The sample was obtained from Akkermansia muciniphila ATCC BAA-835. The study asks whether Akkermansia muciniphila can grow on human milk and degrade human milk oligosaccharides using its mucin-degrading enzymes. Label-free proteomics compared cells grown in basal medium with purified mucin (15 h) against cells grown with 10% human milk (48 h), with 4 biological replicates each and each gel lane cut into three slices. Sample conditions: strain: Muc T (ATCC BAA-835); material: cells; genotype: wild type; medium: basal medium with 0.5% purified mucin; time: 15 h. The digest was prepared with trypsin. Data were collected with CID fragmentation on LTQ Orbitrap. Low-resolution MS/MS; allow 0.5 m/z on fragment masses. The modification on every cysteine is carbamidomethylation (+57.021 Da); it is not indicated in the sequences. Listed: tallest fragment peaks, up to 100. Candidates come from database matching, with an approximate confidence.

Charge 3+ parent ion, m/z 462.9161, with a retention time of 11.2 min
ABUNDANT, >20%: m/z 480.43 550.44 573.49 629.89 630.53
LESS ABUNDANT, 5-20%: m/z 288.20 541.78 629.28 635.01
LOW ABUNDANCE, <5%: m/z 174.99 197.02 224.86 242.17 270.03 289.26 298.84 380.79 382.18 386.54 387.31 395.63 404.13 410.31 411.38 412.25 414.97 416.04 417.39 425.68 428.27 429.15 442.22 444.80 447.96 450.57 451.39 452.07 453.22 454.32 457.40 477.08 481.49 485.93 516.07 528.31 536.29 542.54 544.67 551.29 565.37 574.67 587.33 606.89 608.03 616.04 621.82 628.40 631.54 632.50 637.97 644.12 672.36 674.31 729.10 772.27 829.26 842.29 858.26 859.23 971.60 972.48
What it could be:
- KLGEERQEELR, near certain
Modifications: none; Explained intensity: 60%; From protein: Translation initiation factor IF-2 (infB, B2UQQ3); Measured neutral mass: 1385.726 Da; Order not fixed by the main ion series: R6-E8
Peaks accounted for:
174.99: y1
288.20: y2
410.31: b4-H2O
416.04: y6²⁺
417.39: y3
428.27: b4
480.43: y7²⁺
485.93: b8²⁺
544.67: y8²⁺
550.44: b9²⁺
573.49: y9²⁺
629.89: y10²⁺